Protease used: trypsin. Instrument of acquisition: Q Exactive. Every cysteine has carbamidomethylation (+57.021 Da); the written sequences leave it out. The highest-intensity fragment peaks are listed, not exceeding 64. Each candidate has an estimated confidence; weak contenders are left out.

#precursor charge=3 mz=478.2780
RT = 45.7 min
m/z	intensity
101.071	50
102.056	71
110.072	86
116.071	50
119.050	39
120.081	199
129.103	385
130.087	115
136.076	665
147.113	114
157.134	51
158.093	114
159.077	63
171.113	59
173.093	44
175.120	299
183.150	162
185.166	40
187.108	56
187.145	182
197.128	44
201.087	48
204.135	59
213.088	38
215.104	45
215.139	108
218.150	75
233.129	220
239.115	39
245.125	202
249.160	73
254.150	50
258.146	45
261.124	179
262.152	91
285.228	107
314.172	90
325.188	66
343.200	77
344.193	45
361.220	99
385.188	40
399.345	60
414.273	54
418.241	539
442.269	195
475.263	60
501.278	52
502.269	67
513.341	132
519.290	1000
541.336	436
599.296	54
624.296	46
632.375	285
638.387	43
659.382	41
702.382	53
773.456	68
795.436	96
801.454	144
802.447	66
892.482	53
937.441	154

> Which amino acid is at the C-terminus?
Arginine (R)

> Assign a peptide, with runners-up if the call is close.
KVDVVPYITGVSR
Confidence: secure
Other candidates: none

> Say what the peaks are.
175.120 y1+, 262.152 y2+, 361.220 y3+, 418.241 y4+, 519.290 y5+, 632.375 y6+, 795.436 y7+, 343.200 b3+, 442.269 b4+, 541.336 b5+, 638.387 b6+, 801.454 b7+, 158.093 y1-NH3+, 245.125 y2-NH3+, 344.193 y3-NH3+, 501.278 y5-H2O+, 502.269 y5-NH3+, 325.188 b3-H2O+, 414.273 a4+, 513.341 a5+, 773.456 a7+, 159.077 internal TG, 187.108 internal VS, 187.145 internal IT-CO, 197.128 internal VP, 215.104 internal VD, 215.139 internal IT, 233.129 internal PY-CO, 258.146 internal TGV, 261.124 internal PY, 314.172 internal VDV, 136.076 immonium Y

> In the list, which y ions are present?
y1, y2, y3, y4, y5, y6 and y7.

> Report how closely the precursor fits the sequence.
Theory gives m/z 478.2768; the error is then +2.5 ppm.

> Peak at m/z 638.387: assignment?
The peak at m/z 638.387 is assigned to b6+, which represents the first 6 residues (KVDVVP), charge 1+.

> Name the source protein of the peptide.
Uncharacterized protein (HMPREF9195_01374, A0AA87TEP2, Treponema medium), residues 619 to 631.